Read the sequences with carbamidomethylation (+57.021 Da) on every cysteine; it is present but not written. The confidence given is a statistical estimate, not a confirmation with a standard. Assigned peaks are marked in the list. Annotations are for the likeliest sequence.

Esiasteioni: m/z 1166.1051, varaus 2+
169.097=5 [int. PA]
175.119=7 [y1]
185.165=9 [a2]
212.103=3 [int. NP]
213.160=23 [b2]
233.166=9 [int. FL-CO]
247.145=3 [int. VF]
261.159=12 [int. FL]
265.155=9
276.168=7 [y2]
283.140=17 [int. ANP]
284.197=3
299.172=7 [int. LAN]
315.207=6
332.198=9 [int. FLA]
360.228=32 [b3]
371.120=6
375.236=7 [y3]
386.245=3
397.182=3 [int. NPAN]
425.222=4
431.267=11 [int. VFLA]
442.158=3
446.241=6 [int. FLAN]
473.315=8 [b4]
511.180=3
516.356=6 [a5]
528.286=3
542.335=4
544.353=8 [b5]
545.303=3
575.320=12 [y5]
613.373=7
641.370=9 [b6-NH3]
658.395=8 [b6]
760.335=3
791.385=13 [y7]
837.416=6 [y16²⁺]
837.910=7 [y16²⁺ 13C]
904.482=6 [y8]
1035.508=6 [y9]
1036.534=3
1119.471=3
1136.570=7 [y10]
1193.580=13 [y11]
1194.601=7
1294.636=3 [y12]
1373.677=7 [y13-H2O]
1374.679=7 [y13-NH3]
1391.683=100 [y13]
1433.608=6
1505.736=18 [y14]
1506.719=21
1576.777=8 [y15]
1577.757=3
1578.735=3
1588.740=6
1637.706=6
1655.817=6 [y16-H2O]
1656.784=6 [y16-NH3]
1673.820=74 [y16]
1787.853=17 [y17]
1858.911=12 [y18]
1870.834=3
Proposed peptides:
#1 LVFLANPANPTGTMISEAEVTR [99%]
Molecular formula: C102H167N27O33S
Calculated monoisotopic mass: 2330.1940 Da
Precursor mass error: +0.7 ppm
Cleavages seen: 18 of 21
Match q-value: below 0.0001
Taxon: Ruegeria pomeroyi
Order taken from the database: L1-V2, S16-E17, A18-E19

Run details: Species in the dataset: Alteromonas macleodii and Ruegeria pomeroyi DSS-3. Recorded for this sample: strain: DSS-3; material: cells; medium: acetate. enzyme=trypsin. Tandem mass spectra were obtained on Orbitrap Fusion.